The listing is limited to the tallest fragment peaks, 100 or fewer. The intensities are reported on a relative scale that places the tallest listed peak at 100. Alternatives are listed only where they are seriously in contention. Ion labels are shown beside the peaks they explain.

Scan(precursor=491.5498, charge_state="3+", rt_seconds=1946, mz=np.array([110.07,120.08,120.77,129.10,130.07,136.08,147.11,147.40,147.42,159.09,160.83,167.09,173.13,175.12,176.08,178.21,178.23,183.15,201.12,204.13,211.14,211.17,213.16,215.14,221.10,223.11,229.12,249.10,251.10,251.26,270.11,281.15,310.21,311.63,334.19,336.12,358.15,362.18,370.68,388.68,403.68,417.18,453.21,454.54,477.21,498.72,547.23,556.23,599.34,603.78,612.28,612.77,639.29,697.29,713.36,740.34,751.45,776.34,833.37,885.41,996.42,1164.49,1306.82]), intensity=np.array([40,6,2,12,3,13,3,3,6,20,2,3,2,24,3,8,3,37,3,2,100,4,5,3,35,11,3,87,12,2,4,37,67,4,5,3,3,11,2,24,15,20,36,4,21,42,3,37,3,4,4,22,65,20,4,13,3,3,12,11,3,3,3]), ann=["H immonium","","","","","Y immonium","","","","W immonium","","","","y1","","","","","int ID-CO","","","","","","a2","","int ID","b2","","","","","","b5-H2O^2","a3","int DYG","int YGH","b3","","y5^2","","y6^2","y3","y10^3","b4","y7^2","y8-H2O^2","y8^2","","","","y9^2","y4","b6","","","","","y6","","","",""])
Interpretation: [Gln->pyro-Glu]-QHIDYGHWYDR 95%
Mods: cyclisation to pyroglutamate on the N-terminus
Molecular formula: C68H85N19O19
Mass error: +0.4 ppm
Bonds covered: 9 of 10

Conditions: Recorded for this sample: run type: standard; material: synthetic tryptic peptide pool. Fragment spectra were generated by HCD and measured on Orbitrap Fusion ETD. The sample consists of synthetic peptides.